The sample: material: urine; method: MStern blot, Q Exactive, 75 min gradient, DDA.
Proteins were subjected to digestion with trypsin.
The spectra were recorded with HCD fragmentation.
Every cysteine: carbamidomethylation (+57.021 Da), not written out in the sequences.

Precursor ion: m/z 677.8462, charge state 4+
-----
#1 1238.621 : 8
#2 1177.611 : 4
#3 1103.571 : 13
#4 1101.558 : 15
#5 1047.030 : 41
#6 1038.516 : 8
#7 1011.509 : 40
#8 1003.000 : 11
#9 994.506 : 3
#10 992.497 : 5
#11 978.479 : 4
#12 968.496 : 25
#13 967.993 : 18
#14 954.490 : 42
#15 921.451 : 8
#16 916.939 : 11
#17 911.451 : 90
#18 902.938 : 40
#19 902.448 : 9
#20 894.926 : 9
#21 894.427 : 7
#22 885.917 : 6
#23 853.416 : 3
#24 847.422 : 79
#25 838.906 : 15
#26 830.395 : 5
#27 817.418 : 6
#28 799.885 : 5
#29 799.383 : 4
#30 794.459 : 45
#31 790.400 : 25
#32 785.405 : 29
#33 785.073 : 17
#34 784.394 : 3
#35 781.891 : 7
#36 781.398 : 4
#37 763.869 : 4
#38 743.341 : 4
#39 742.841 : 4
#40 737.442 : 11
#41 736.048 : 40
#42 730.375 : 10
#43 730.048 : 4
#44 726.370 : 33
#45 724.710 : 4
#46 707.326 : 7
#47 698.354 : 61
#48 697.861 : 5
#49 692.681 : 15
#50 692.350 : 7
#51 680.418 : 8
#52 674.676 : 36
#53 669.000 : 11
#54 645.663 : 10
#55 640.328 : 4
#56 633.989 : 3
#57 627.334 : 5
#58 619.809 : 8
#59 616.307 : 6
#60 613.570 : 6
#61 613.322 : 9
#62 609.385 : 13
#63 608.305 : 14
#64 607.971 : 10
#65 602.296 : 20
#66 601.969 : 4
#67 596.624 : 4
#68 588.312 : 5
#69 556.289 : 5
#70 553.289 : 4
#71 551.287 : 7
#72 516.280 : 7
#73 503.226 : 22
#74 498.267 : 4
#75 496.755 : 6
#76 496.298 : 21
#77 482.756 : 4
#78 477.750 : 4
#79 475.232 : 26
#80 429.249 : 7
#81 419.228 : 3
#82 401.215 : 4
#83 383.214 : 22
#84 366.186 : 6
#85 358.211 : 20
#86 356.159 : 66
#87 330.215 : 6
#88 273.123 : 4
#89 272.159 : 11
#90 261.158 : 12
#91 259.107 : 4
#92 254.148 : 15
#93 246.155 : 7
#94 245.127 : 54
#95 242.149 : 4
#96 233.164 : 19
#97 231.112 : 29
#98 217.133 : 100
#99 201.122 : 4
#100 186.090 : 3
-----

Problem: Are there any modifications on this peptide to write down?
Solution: Yes. To report: cyclisation to pyroglutamate on the N-terminus.

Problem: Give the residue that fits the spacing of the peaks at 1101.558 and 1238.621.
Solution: Between the peaks lies a gap of 137.063, matching histidine (H), for which the residue mass is 137.059.

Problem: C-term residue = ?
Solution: Residue: arginine (R).

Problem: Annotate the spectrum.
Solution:
ion	m/z
int. SI	201.122
int. FP-CO	217.133
a2	231.112
int. FL-CO	233.164
int. IQ	242.149
int. FP	245.127
y2	246.155
int. LAS-H2O	254.148
b2	259.107
int. FL	261.158
int. LAS	272.159
b3	356.159
int. PFL	358.211
y3-NH3	366.186
y3	383.214
int. FLAS	419.228
int. PFLA	429.249
a4	475.232
y9^2+	477.750
y4	496.298
b4	503.226
int. PFLAS	516.280
y10^2+	551.287
a5	588.312
y16^3+	607.971
y16^3+ 13C	608.305
y5	609.385
y22^4+	613.322
y22^4+ 13C	613.570
b5	616.307
y11^2+	619.809
y17^3+	645.663
y18^3+	674.676
y6	680.418
y12^2+	697.861
y19^3+	698.354
y13^2+	726.370
y20^3+	736.048
y7	737.442
y14-NH3^2+	781.891
y21^3+	785.073
y21^3+ 13C	785.405
y14^2+	790.400
y8	794.459
y22^3+	817.418
y15-NH3^2+	838.906
y15^2+	847.422
y16-NH3^2+	902.938
y16^2+	911.451
y9	954.490
y17^2+	967.993
y17^2+ 13C	968.496
y18-NH3^2+	1003.000
y18^2+	1011.509
y19-NH3^2+	1038.516
y19^2+	1047.030
y10	1101.558
y20^2+	1103.571
y11	1238.621

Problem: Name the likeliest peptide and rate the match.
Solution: (-17.03)-QFPFLASIQNQGRHFCGGALIHAR [99%]